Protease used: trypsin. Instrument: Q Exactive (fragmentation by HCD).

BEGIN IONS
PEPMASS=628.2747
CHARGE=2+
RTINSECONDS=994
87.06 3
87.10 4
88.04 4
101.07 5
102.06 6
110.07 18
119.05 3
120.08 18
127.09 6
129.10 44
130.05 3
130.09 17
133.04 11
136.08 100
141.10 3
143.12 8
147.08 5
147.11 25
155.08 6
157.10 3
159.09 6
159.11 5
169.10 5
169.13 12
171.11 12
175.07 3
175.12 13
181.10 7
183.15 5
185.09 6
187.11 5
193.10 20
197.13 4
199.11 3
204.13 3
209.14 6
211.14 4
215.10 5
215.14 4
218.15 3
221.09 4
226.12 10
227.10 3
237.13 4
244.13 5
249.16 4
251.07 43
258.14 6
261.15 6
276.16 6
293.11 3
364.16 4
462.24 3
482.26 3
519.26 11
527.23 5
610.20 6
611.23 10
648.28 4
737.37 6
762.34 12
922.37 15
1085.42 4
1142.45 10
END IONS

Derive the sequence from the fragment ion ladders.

The precursor ion (m/z 628.2747, charge 2+) has a neutral mass of 1254.535 Da.

y series, reading in from the C-terminus, initial value water plus a proton (19.018):
y1 147.11: +128.09 = K
y2 276.16: +129.05 = E
y3 462.24: +186.08 = W
y4 519.26: +57.02 = G
y6 762.34: +243.08 = a gap consistent with D + Q, or E + N
y7 922.37: +160.03 = C(+57.02)
y9 1142.45: +220.08 = a gap consistent with G + Y
Remaining mass between the last y ion and MH+: 113.09 = L/I

From these steps alone: L[gap 220.08]C(+57.02)[gap 243.08]GWEK. Mass does not tell L from I, so L stands for either.

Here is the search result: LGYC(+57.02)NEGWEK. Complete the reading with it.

220.08 = GY (calculated 220.085)
243.08 = NE (calculated 243.086)
The whole peptide comes to 1254.534 Da, against 1254.535 measured.

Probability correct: 0.99
Fragment annotation: 147.11: y1 +K, 276.16: y2 +E, 462.24: y3 +W, 519.26: y4 +G, 762.34: y6 +NE, 922.37: y7 +C(+57.02), 1142.45: y9 +GY, 171.11: b2 +LG, 129.10: y1-H2O, 130.09: y1-NH3, 258.14: y2-H2O, 143.12: a2, 87.06: imm N, 102.06: imm E, 133.04: imm C(cam), 136.08: imm Y, 159.09: imm W